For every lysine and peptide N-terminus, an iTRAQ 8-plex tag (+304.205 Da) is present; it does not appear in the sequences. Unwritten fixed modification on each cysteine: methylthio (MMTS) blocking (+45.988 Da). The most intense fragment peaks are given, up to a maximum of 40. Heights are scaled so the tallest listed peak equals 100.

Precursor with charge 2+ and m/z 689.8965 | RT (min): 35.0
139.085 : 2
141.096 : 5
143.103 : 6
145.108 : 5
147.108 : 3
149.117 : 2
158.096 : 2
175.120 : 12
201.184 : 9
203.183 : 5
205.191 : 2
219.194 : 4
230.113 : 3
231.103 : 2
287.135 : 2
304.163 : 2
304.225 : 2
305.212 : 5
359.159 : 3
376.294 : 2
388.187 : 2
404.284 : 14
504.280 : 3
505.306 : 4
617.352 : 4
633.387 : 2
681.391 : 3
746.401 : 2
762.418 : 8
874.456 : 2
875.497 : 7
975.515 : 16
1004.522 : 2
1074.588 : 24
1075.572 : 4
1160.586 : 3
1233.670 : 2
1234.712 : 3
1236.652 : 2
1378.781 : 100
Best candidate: VTQEIVTER (prob. 0.99)
Chemical formula: C52[13C]7H103N16[15N]O20 | Intensity explained: 66% | From protein: Desmoglein-2 (DSG2, Q14126) | Location: 902-910 | Taxon: Homo sapiens | Measured neutral mass: 1377.778 Da | Order not shown by the fragments: V6-T7
Ions assigned: 175.120 [y(1)], 287.135 [y(2)-NH3], 304.163 [y(2)], 305.212 [whole tag], 359.159 [internal TQE], 388.187 [y(3)-NH3], 404.284 [b(1)], 504.280 [y(4)], 617.352 [y(5)], 633.387 [b(3)], 681.391 [precursor-NH3^2], 746.401 [y(6)], 762.418 [b(4)], 874.456 [y(7)], 875.497 [b(5)], 975.515 [y(8)], 1378.781 [precursor]

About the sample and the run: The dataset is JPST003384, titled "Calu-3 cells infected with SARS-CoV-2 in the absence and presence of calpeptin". The sample derives from Homo sapiens. The sample: strain: Calu-3; material: cells. The protease here was trypsin. The mass spectrometer used for acquisition was TripleTOF 5600.